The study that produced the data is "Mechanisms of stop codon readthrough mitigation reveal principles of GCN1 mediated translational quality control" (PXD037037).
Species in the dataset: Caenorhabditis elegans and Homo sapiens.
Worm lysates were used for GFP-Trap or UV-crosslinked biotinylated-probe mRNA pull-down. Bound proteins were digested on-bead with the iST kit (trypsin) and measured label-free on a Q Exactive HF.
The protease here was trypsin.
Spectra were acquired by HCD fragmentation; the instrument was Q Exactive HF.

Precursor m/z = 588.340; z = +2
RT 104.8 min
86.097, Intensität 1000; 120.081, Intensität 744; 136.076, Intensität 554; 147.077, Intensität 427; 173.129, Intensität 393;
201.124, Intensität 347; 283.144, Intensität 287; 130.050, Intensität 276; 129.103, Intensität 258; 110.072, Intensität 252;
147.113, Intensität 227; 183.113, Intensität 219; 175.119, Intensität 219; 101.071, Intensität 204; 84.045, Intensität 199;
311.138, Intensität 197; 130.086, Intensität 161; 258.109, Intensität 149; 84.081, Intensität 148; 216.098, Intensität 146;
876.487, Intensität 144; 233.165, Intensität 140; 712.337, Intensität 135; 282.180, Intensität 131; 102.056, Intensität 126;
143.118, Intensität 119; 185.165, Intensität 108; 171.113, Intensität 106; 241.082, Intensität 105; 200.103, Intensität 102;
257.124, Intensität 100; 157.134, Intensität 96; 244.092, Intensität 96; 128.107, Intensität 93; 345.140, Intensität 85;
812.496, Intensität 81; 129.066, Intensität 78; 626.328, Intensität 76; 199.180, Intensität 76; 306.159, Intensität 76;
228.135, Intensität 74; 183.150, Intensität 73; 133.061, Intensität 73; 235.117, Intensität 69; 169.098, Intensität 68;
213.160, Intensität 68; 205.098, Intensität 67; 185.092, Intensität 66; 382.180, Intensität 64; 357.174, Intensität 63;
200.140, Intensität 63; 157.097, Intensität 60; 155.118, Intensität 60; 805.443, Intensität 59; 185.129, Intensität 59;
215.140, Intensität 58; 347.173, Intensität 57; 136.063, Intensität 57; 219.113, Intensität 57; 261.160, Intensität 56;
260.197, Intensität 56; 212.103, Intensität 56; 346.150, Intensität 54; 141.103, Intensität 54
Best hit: VTVADAM[Oxidation]LLVK - 0.90
Mods: oxidation on M7; Calculated mass: 1174.6631 Da; Matched intensity: 33%; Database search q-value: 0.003; Protein: CCHC-type domain-containing protein (CELE_F07E5.5, P91223); Organism: Caenorhabditis elegans; Order not shown by the fragments: V1-T2, D5-V10
Explained peaks:
ion	m/z
imm. K-NH3	84.081
imm. L/I	86.097
y1-H2O	129.103
y1-NH3	130.086
y1	147.113
a2	173.129
b2-H2O	183.113
b2	201.124
int. ADA	258.109
b3-H2O	282.180
int. VADA	357.174
y7	805.443
y8	876.487